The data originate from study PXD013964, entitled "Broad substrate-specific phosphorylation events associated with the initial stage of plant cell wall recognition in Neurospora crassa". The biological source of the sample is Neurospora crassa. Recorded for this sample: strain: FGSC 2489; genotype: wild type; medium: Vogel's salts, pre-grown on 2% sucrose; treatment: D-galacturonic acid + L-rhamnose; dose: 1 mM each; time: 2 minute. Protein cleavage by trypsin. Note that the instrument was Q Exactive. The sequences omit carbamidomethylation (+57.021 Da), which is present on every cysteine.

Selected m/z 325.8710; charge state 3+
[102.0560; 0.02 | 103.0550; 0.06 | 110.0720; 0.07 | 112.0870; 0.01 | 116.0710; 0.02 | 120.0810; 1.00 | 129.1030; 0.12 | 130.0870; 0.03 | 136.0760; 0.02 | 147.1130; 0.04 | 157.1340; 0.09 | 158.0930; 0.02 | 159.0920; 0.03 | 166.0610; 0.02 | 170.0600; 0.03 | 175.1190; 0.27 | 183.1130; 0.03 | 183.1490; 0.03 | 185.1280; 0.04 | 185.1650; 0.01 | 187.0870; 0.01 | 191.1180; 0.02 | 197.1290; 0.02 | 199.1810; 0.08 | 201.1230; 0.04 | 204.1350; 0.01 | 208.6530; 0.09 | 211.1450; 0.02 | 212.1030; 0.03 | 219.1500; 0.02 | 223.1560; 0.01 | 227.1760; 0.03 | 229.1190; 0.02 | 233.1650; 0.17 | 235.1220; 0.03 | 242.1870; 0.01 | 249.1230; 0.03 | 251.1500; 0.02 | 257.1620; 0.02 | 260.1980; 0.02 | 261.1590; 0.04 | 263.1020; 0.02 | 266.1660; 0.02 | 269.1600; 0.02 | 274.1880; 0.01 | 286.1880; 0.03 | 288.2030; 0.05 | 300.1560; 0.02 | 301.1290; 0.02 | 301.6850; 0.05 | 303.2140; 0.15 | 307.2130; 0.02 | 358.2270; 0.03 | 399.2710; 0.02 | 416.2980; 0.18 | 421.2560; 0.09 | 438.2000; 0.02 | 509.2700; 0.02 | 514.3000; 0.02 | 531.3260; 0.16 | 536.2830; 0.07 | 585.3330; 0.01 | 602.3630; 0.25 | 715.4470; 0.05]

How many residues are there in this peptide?
The peptide is 8 residues long.

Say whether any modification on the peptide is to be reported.
Nope.

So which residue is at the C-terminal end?
Arginine, written R.

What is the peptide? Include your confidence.
FILADIKR
Confidence: 0.99

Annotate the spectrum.
112.09,imm R-NH3
120.08,imm F
157.13,internal LA-CO
158.09,y1-NH3
175.12,y1
185.13,internal LA
199.18,internal IL-CO
201.12,internal DI-CO
208.65,y3++
227.18,internal IL
229.12,internal DI
233.17,a2
242.19,internal IK
257.16,y4-H2O++
261.16,b2
266.17,y4++
286.19,y2-NH3
300.16,internal LAD
301.69,y5++
303.21,y2
358.23,y6++
399.27,y3-NH3
416.30,y3
514.30,y4-NH3
531.33,y4
585.33,y5-NH3
602.36,y5
715.45,y6

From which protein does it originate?
Translation repressor/antiviral protein Ski3 (NCU09438, Q7S1X7), residues 736 to 743.

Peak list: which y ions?
y1, y2, y3, y4, y5 and y6.